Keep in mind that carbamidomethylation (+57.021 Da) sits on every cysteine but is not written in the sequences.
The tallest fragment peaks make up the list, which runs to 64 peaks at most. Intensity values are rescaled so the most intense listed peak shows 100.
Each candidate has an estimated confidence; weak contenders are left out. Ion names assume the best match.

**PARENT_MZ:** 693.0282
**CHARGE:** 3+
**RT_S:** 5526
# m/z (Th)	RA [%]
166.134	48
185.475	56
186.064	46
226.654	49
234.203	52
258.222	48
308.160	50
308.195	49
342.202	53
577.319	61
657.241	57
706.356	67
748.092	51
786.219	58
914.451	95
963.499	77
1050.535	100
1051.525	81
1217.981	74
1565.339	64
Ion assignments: {"y5": 577.319, "y6": 706.356, "b8": 914.451, "y9": 963.499, "y10": 1050.535}
Proposed peptides:
1. KLELSDNNLSGSLETLSEK (probable, 90%)
Modified residues: none | Error: +2.0 ppm | Intensity explained: 32% | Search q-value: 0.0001 | Protein match: Acidic leucine-rich nuclear phosphoprotein 32 family member (ANP32E, A0A671UMS9) | Position in protein: 68-86 | Organism: Sparus aurata | Measured neutral mass: 2076.063 Da

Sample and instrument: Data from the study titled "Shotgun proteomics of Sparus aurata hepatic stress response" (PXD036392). The biological material was derived from Sparus aurata. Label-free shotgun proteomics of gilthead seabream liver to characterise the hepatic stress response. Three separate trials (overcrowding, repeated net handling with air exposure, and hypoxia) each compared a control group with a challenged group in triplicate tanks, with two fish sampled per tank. Experimental condition: material: liver; trial: overcrowding; time: 54 days. The proteins had been digested by trypsin. The instrument in this experiment was Q Exactive.